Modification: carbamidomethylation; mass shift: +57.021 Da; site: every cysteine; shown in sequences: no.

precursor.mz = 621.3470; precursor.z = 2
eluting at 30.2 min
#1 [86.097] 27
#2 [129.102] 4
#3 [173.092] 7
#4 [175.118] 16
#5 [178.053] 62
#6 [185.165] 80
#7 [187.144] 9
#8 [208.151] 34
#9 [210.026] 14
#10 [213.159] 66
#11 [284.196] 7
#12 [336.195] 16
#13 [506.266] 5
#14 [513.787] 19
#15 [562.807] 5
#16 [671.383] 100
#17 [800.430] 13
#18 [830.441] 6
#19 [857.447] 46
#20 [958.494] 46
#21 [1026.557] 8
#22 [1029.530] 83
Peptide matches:
1. VLATGEPQTAVR [99%]
Modified residues: none
Chemical formula: C53H92N16O18
Theoretical neutral mass: 1240.6776 Da
Backbone bonds with an ion: 6 of 11
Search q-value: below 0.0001
Species: Amycolatopsis mediterranei
Observed mass: 1240.679 Da
Order taken from the database: V1-L2, P7-V11
Ions assigned: [(175.12, "y(1)+"), (671.38, "y(6)+"), (336.20, "y(6)++"), (800.43, "y(7)+"), (857.45, "y(8)+"), (958.49, "y(9)+"), (1029.53, "y(10)+"), (213.16, "b(2)+"), (284.20, "b(3)+"), (506.27, "y(10)-H2O++"), (562.81, "y(11)-H2O++"), (185.17, "a(2)+"), (173.09, "int AT"), (86.10, "imm(L/I)")]

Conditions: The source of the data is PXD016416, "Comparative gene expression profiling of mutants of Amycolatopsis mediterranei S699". Source species: Amycolatopsis mediterranei S699. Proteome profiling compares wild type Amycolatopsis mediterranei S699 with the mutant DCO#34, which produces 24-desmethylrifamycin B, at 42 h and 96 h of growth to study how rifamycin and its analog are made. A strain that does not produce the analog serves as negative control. Conditions of this sample: material: cells. Proteins were digested with trypsin. The mass spectrometer was Q Exactive.